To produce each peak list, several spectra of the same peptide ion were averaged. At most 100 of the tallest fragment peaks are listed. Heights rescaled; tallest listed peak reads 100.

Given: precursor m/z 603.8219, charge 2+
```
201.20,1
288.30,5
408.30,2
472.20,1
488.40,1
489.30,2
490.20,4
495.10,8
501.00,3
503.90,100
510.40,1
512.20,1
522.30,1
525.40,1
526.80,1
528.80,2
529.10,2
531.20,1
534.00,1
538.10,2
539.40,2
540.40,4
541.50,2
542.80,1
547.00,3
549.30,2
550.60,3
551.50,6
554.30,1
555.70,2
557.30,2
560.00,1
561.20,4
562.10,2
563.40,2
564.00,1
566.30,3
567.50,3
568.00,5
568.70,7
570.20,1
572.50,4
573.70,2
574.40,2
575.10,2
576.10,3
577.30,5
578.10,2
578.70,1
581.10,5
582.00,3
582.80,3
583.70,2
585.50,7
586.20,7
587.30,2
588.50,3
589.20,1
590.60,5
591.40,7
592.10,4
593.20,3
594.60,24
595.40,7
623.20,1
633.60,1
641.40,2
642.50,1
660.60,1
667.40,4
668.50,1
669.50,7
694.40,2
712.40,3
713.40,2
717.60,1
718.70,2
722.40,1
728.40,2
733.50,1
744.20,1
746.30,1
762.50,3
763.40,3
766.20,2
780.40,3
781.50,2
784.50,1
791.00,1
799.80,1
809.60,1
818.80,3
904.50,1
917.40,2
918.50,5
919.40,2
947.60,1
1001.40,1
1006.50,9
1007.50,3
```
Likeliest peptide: LSPELTASFNK 0.99
Mods: none; Matched intensity: 42%; Bonds covered: 5 of 10; Taxon: Schizosaccharomyces pombe; Residues whose order the peaks leave open: L1-S2, P3-E4, S8-K11
Annotation: 566.30: y5 | 667.40: y6 | 780.40: y7 | 1006.50: y9 | 503.90: y9²⁺ | 540.40: b5 | 641.40: b6 | 712.40: b7 | 549.30: y5-NH3 | 594.60: prec-H2O²⁺ | 541.50: b5 isotope | 642.50: b6 isotope | 668.50: y6 isotope | 1007.50: y9 isotope

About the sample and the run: The biological material was derived from Schizosaccharomyces pombe. Fragmentation by CID. MS2 resolution: low (0.5 m/z tolerance).